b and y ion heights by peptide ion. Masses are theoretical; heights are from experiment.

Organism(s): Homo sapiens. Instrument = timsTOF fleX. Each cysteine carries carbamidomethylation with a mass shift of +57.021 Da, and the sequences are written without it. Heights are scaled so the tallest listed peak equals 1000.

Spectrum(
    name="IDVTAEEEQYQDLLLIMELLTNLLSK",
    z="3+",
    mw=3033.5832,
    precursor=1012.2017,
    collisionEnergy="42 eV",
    mz_values=[234.145, 347.229, 429.234, 460.313, 500.271, 574.356, 629.314, 637.873, 675.404, 694.415, 758.357, 788.488, 887.399, 901.572, 929.042, 1010.574, 1015.458, 1030.614, 1074.603, 1161.655, 1178.521, 1268.167, 1274.739, 1306.580, 1387.823, 1421.607, 1534.691],
    intensity_values=[111, 47, 289, 366, 366, 443, 268, 353, 949, 370, 328, 1000, 264, 745, 362, 247, 362, 404, 162, 268, 213, 366, 268, 115, 396, 119, 94],
    ann=["y2", "y3", "b4", "y4", "b5", "y5", "b6", "y11^2", "y6", "y12^2", "b7", "y7", "b8", "y8", "y16^2", "y17^2", "b9", "y9", "y18^2", "y10", "b10", "y21^2", "y11", "b11", "y12", "b12", "b13"]
)

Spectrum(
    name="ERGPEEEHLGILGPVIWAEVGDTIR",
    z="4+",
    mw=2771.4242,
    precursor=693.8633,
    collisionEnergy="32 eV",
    mz_values=[288.203, 440.225, 482.710, 504.278, 523.767, 539.252, 561.299, 567.762, 580.309, 624.304, 660.367, 678.370, 680.846, 698.310, 709.357, 757.884, 789.410, 807.418, 827.353, 860.447, 863.960, 956.999, 964.412, 992.518, 1046.526, 1057.039, 1159.611, 1247.601, 1417.707],
    intensity_values=[54, 200, 235, 198, 153, 190, 1000, 230, 180, 222, 775, 217, 281, 153, 771, 225, 662, 570, 163, 792, 731, 200, 225, 136, 271, 232, 161, 27, 54],
    ann=["y2", "b4", "b8^2", "y4", "y9^2", "b9^2", "y5", "b10^2", "y10^2", "b11^2", "y6", "y12^2", "b12^2", "b6", "b13^2", "b14^2", "y7", "b15^2", "b7", "y8", "b16^2", "b17^2", "b8", "b18^2", "y9", "b19^2", "y10", "b11", "b13"]
)

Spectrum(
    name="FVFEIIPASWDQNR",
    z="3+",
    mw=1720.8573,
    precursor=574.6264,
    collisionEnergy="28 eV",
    mz_values=[417.220, 487.228, 523.255, 532.247, 636.339, 718.327, 749.423, 805.359, 876.396, 973.449, 1004.545],
    intensity_values=[275, 497, 819, 543, 470, 691, 369, 1000, 477, 383, 631],
    ann=["y3", "y8^2", "b4", "y4", "b5", "y5", "b6", "y6", "y7", "y8", "b9"]
)

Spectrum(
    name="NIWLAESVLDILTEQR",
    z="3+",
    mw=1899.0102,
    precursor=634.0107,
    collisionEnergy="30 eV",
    mz_values=[432.220, 527.298, 533.268, 598.335, 646.352, 727.377, 759.436, 814.409, 874.463, 913.478, 987.547, 1086.615, 1173.647],
    intensity_values=[753, 798, 1000, 315, 921, 663, 326, 483, 944, 663, 899, 494, 449],
    ann=["y3", "b4", "y4", "b5", "y5", "b6", "y6", "b7", "y7", "b8", "y8", "y9", "y10"]
)

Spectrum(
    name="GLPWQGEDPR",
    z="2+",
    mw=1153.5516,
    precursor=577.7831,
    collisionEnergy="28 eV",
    mz_values=[272.172, 387.199, 573.263, 582.303, 701.321, 883.394, 887.401, 984.453],
    intensity_values=[723, 500, 696, 1000, 473, 723, 518, 723],
    ann=["y2", "y3", "y5", "b5", "y6", "b8", "y7", "y8"]
)

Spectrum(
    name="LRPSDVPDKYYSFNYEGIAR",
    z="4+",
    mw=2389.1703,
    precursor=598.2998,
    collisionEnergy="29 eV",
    mz_values=[270.192, 359.240, 416.262, 545.304, 569.304, 667.841, 668.373, 708.367, 711.357, 765.425, 784.891, 813.383, 822.410, 841.912, 880.452, 969.479, 1016.476],
    intensity_values=[245, 587, 437, 1000, 791, 521, 653, 479, 341, 341, 533, 934, 120, 317, 323, 192, 353],
    ann=["b2", "y3", "y4", "y5", "b5", "b11^2", "b6", "y6", "b12^2", "b7", "b13^2", "y13^2", "y7", "b14^2", "b8", "y8", "b17^2"]
)

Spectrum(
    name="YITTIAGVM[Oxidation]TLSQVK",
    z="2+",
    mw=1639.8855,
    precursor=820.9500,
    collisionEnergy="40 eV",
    mz_values=[378.202, 461.272, 479.250, 592.334, 663.371, 675.404, 819.461, 822.439, 921.507, 966.496, 978.529, 1049.566, 1162.650, 1263.698, 1364.745],
    intensity_values=[766, 1000, 786, 624, 532, 253, 383, 617, 474, 260, 636, 636, 234, 97, 520],
    ann=["b3", "y4", "b4", "b5", "b6", "y6", "b8", "y7", "y8", "b9", "y9", "y10", "y11", "y12", "y13"]
)

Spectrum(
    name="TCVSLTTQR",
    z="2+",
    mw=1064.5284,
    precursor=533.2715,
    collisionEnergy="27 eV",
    mz_values=[262.086, 361.154, 404.225, 448.186, 505.273, 618.357, 662.318, 705.389, 804.457, 891.424, 964.488],
    intensity_values=[383, 322, 237, 146, 597, 260, 152, 1000, 652, 29, 126],
    ann=["b2", "b3", "y3", "b4", "y4", "y5", "b6", "y6", "y7", "b8", "y8"]
)

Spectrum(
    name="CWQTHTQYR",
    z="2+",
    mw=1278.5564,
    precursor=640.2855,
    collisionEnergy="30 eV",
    mz_values=[347.117, 475.176, 567.289, 704.347, 713.282, 805.395, 933.454, 942.389, 1105.452],
    intensity_values=[571, 586, 350, 350, 386, 893, 1000, 657, 664],
    ann=["b2", "b3", "y4", "y5", "b5", "y6", "y7", "b7", "b8"]
)

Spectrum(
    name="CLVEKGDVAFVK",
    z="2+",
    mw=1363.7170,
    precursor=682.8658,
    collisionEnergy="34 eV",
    mz_values=[246.181, 274.122, 373.190, 393.250, 464.287, 502.233, 563.355, 630.328, 678.382, 735.404, 802.376, 863.499, 901.445, 972.482, 992.541, 1091.609, 1119.550, 1204.694, 1218.619],
    intensity_values=[714, 510, 561, 775, 714, 510, 388, 541, 265, 1000, 112, 857, 704, 684, 725, 867, 816, 653, 235],
    ann=["y2", "b2", "b3", "y3", "y4", "b4", "y5", "b5", "y6", "y7", "b7", "y8", "b8", "b9", "y9", "y10", "b10", "y11", "b11"]
)